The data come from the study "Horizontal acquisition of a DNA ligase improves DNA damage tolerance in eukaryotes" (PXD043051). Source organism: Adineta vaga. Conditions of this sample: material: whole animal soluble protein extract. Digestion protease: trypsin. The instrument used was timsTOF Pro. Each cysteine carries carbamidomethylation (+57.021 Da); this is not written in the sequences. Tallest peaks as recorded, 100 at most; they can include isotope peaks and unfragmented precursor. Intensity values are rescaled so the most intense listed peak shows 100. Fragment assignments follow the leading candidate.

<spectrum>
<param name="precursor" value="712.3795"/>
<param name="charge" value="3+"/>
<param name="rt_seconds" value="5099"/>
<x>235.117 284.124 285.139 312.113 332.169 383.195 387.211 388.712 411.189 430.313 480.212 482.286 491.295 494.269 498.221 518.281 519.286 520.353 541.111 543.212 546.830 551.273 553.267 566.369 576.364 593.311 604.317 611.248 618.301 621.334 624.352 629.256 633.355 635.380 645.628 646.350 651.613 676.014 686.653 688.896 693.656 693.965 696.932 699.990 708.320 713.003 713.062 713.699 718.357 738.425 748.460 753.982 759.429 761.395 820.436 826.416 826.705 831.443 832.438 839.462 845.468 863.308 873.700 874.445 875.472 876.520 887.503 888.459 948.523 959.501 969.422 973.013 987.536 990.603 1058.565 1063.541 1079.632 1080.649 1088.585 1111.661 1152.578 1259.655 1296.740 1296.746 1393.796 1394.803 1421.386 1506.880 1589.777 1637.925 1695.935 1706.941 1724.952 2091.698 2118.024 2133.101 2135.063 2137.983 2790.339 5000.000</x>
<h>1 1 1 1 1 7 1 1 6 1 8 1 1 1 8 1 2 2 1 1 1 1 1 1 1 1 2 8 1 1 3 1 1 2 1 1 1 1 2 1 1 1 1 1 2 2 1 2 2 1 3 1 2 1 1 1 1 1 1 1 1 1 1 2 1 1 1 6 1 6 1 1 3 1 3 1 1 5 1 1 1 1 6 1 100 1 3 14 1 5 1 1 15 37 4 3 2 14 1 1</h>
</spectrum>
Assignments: 235.12 is int. PH, 284.12 is a3, 383.20 is a4, 411.19 is b4, 480.21 is b5-H2O, 494.27 is y8++, 498.22 is b5, 518.28 is y4, 520.35 is int. PPLVL, 611.25 is b6-H2O, 629.26 is b6, 635.38 is int. PPLVLD, 646.35 is y5, 688.90 is y12-NH3++, 759.43 is y6, 874.45 is y7, 987.54 is y8, 1296.74 is y11, 1393.80 is y12, 1394.80 is y12 13C, 1506.88 is y13, 1637.93 is y14, 1706.94 is y15-H2O, 1724.95 is y15
Best match: (-17.03)-QEAVSMIPPLVLDIQPHHK
Assignment confidence: 0.99
PTMs: cyclisation to pyroglutamate on the N-terminus | Formula: C97H155N25O27S | Theoretical neutral mass: 2134.1245 Da | Precursor mass error: -3.7 ppm | Explained intensity: 56% | Bonds covered: 10 of 18 | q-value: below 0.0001 | Precursor neutral mass: 2134.117 Da | Order not shown by the fragments: Q1-V4, P9-V11, P16-K19